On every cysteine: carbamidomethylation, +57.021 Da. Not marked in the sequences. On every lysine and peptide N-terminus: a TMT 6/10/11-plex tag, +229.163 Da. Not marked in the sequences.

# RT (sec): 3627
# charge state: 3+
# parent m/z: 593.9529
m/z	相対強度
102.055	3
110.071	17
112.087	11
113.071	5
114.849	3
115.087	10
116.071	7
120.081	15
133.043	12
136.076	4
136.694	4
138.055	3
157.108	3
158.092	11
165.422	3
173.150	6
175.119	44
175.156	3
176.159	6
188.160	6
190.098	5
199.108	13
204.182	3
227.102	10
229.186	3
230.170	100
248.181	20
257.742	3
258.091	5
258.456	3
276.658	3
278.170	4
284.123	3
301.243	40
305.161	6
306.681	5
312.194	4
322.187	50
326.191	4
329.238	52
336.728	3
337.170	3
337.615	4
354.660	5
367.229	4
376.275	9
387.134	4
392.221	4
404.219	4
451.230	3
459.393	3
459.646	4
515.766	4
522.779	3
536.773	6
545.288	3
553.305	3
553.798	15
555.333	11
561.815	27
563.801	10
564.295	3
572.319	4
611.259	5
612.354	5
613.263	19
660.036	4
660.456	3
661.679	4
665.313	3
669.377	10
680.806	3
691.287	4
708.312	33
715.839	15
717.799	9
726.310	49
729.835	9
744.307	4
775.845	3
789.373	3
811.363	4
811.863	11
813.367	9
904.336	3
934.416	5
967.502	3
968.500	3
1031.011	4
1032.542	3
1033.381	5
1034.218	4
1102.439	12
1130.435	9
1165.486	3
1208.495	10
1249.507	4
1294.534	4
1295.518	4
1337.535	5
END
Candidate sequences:
  VPEGGCSRPCEFR 99%
Mods: only the fixed ones | Elemental formula: C71[13C]4H119N22[15N]O23S2 | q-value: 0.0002 | Residues the ladder does not order: P2-E3, C6-R8
Identified fragments: {"y1": 175.12, "y2": 322.19, "y3": 451.23, "y4": 611.26, "y5": 708.31, "y5++": 354.66, "y10++": 613.26, "y12++": 726.31, "b1": 329.24, "b3": 555.33, "b4": 612.35, "b5": 669.38, "b8++": 536.77, "b10++": 665.31, "b11++": 729.84, "y1-H2O": 157.11, "y1-NH3": 158.09, "y2-NH3": 305.16, "y5-NH3": 691.29, "y7-NH3": 934.42, "y10-NH3": 1208.50, "y11-NH3": 1337.54, "y12-NH3++": 717.80, "a1": 301.24, "int(PE-CO)": 199.11, "int(PE)": 227.10, "int(PC)": 258.09, "int(PEG)": 284.12, "int(PCE)": 387.13, "imm(E)": 102.06, "imm(R-NH3)": 112.09, "imm(F)": 120.08, "imm(C(cam))": 133.04, "tag ion": 230.17}

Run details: This sample is of Mus musculus origin. Sample details: material: primary lung fibroblasts; tmt channels: control, hypoosmotic, hyperosmotic, low temperature, high temperature (duplicates) mixed in one run. Proteins were digested with trypsin. The measurements used Q Exactive as the mass spectrometer and HCD for fragmentation.